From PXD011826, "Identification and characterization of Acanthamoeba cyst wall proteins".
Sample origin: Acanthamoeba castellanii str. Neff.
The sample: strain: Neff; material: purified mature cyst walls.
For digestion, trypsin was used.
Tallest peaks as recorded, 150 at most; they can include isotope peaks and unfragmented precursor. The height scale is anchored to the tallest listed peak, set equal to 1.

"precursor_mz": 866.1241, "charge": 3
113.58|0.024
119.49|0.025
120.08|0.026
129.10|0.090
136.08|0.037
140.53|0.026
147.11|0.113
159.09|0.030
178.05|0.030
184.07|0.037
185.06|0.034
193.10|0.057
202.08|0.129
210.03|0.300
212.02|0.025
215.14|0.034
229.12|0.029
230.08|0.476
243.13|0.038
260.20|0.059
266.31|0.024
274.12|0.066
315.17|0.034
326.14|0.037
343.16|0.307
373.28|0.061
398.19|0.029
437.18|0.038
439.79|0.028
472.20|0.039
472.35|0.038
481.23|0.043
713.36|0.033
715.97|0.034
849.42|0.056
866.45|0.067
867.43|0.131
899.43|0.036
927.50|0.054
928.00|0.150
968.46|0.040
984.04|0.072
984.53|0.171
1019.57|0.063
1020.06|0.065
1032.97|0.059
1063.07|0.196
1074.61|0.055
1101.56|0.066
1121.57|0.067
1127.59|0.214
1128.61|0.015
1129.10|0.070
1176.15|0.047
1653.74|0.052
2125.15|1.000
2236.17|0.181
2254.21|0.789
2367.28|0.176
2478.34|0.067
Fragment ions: 147.11 = y1 +K, 260.20 = y2 +L, 373.28 = y3 +L, 472.35 = y4 +V, 927.50 = y16(2+), 984.04 = y17(2+) +I, 1019.57 = y18(2+) +A, 2125.15 = y19 +S, 1063.07 = y19(2+), 2254.21 = y20 +E, 1127.59 = y20(2+), 2367.28 = y21 +I, 230.08 = b2 +ND, 343.16 = b3 +I, 472.20 = b4 +E, 129.10 = y1-H2O, 2236.17 = y20-H2O, 326.14 = b3-NH3, 202.08 = a2, 315.17 = a3, 215.14 = internal IE-CO, 229.12 = internal DI, 243.13 = internal IE
Plausible peptides:
1. NDIESAIEDNIRGNLDQLNVLLK: fairly high, 90%
Chemical formula: C110H186N32O40
Calculated monoisotopic mass: 2595.3504 Da
Backbone bonds with an ion: 10 of 22
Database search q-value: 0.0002
Protein: HAM1-like N-terminal domain-containing protein (ACA1_113500, L8H497)
Measured neutral mass: 2595.350 Da